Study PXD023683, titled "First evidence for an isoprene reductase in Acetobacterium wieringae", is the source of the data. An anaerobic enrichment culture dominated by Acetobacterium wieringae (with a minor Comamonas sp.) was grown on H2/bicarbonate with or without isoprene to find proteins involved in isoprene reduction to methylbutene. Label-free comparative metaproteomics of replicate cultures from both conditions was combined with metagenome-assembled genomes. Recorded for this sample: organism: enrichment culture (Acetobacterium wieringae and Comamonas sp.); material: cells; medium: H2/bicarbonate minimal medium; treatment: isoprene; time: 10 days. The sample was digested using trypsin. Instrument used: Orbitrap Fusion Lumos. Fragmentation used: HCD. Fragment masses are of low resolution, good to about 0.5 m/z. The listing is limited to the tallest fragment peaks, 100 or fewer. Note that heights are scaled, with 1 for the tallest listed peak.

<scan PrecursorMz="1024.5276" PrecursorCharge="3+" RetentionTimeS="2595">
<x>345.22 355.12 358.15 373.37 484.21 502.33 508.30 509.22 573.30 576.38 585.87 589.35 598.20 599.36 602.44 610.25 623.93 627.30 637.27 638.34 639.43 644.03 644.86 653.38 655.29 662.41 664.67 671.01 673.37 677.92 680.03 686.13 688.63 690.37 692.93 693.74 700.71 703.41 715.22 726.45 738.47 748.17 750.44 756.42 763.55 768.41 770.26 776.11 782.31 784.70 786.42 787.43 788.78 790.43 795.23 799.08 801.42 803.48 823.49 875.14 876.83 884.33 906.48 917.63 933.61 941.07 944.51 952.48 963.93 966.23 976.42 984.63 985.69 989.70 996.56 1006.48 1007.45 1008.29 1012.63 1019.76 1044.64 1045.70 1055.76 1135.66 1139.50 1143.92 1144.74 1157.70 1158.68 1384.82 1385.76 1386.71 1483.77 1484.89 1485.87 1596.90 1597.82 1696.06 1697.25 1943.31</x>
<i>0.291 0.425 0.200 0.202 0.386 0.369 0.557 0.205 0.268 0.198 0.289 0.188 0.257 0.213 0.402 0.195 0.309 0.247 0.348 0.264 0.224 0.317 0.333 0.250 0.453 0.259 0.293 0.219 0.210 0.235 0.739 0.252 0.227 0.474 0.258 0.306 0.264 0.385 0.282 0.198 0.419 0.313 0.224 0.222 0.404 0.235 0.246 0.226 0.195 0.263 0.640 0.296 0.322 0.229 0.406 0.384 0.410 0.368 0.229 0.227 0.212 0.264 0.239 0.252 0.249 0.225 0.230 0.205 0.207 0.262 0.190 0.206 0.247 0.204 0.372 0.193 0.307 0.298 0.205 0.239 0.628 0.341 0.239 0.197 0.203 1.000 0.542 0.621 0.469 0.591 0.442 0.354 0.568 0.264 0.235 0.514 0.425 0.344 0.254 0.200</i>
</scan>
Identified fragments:
| m/z | ion |
|---|---|
| 345.22 | y3 |
| 484.21 | b5-H2O |
| 502.33 | b5 |
| 508.30 | y4 |
| 509.22 | y4 M+1 |
| 589.35 | y5-H2O |
| 598.20 | b7-H2O |
| 655.29 | b8-H2O |
| 673.37 | b8 |
| 680.03 | b15-H2O++ |
| 692.93 | y12++ |
| 738.47 | b16++ |
| 768.41 | b9-H2O |
| 786.42 | b9 |
| 787.43 | b9 M+1 |
| 795.23 | b17++ |
| 799.08 | y14++ |
| 801.42 | y7 |
| 875.14 | y16-H2O++ |
| 884.33 | y16++ |
| 984.63 | b11 |
| 1044.64 | y9 or y19++ |
| 1143.92 | y21++ |
| 1157.70 | y10 |
| 1158.68 | y10 M+1 |
| 1384.82 | y12 |
| 1483.77 | y13 |
| 1484.89 | y13 M+1 |
| 1596.90 | y14 |
| 1597.82 | y14 M+1 |
| 1696.06 | y15 |
| 1697.25 | y15 M+1 |
Potential peptides:
* EN[Deamidated]GVTGGGLPTYGTAVLVNIINEHGVYPTK, 90%
Modified residues: deamidation on N2
Elemental formula: C137H215N35O45
Calculated monoisotopic mass: 3070.5611 Da
Precursor mass error: -0.1 ppm
Intensity explained: 42%
Cleavages seen: 13 of 29
Order not fixed by the main ion series: E1-T5, P10-T11, Y12-T14, N19-I20, I21-E23, H24-V26, P28-K30